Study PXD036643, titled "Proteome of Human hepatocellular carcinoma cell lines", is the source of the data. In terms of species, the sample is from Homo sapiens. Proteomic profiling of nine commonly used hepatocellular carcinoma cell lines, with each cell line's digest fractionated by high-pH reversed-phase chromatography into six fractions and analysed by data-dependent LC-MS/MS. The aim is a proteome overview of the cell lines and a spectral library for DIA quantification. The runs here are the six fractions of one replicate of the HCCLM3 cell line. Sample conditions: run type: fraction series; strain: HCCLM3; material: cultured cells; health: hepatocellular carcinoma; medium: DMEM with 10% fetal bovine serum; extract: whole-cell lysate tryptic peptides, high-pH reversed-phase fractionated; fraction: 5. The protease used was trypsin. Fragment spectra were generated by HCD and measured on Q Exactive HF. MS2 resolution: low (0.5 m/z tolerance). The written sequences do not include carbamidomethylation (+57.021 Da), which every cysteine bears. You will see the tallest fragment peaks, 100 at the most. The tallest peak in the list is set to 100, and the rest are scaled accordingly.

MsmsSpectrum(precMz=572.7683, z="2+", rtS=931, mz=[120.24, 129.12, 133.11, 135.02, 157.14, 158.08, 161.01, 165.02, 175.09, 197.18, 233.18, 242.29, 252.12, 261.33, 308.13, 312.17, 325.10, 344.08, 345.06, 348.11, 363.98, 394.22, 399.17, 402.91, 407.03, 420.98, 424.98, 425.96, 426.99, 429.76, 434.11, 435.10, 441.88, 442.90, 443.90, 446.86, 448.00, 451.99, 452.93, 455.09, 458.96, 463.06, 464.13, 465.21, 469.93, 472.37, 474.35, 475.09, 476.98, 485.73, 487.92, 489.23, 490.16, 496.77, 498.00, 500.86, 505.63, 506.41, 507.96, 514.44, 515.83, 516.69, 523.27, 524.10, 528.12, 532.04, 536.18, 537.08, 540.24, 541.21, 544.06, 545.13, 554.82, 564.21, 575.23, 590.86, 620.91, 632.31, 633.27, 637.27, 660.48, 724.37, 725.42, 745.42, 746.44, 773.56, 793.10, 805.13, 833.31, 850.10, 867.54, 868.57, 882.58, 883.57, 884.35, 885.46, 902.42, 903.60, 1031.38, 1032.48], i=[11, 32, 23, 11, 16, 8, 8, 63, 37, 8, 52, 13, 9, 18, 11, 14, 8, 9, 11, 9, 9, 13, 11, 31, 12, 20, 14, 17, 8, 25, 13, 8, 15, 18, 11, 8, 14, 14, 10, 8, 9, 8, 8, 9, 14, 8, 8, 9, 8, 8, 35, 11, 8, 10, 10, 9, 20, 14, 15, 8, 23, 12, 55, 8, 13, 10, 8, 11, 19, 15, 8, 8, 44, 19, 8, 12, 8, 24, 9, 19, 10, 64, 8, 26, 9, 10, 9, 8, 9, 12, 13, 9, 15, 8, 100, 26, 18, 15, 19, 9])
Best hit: IFCSNPNHR
Probability: 99%
Other candidates: none in contention
Elemental formula: C48H73N17O14S | Mass error: -2.0 ppm | Backbone bonds with an ion: 7 of 8 | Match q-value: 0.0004 | Species: Homo sapiens | Order taken from the database: P6-N7
Marked peaks: 175.09: y1+, 233.18: a2+, 312.17: y2+, 485.73: b8++, 523.27: y4+, 524.10: y4+ M+1, 637.27: y5+, 724.37: y6+, 725.42: y6+ M+1, 833.31: b7+, 884.35: y7+, 885.46: y7+ M+1, 1031.38: y8+, 1032.48: y8+ M+1